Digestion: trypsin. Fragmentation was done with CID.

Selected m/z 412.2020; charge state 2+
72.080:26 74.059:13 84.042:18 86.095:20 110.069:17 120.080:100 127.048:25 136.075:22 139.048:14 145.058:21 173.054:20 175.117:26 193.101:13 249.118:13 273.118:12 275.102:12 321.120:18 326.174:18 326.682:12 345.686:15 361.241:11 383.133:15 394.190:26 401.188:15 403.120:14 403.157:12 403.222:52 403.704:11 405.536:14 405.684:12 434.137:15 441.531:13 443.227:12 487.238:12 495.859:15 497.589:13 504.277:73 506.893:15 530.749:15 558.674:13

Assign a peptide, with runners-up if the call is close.
DGFTLDR
P(correct): 0.95
Also possible: -

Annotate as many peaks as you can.
74.06,imm(T)
86.10,imm(L/I)
120.08,imm(F)
145.06,a2
173.05,b2
175.12,y1
273.12,y2-NH3
326.17,y5++
345.69,y6-H2O++
403.16,b4-H2O
403.22,y3
487.24,y4-NH3
504.28,y4

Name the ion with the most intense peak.
The peak at m/z 120.080 is assigned to imm(F), which represents the immonium ion of phenylalanine.